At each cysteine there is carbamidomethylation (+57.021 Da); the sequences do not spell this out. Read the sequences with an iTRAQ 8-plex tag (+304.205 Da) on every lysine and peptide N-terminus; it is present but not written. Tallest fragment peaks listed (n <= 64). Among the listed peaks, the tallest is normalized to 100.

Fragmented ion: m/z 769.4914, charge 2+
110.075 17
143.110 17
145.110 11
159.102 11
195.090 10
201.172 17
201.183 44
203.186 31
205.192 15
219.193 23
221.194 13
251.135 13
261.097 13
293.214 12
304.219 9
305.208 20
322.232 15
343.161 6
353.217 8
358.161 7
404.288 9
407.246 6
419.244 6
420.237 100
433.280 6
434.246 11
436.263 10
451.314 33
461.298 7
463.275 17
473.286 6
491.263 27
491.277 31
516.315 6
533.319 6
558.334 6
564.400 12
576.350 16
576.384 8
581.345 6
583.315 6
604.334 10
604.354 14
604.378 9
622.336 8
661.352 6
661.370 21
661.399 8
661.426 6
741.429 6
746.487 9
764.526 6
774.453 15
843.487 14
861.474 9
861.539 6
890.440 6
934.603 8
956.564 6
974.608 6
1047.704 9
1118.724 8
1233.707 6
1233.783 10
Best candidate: DAIGISLLK (99%)
Formula: C56[13C]14H124N16[15N]2O19
Mass error: -1.2 ppm
Bond coverage: 8 of 8
Source protein: N-acylneuraminate cytidylyltransferase (Cmas, P69060)
Position in protein: 305-313
Species: Rattus norvegicus
Peak annotations:
- y1, 451.314
- y2, 564.400
- y4, 764.526
- y6, 934.603
- y7, 1047.704
- y8, 1118.724
- b1, 420.237
- b2, 491.277
- b3, 604.354
- b4, 661.370
- b5, 774.453
- b6, 861.474
- y4-H2O, 746.487
- b6-H2O, 843.487
- b7-H2O, 956.564
- a2, 463.275
- a3, 576.350
- intact tag, 305.208

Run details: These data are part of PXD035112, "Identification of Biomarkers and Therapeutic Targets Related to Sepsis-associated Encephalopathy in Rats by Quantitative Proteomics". Sample origin: Rattus norvegicus. The sample: strain: Sprague-Dawley; material: whole brain tissue; time: 24 h after surgery; mixed groups: cecal ligation and puncture sepsis and sham surgery. The enzyme used for digestion was trypsin. The mass spectrometer was TripleTOF 5600.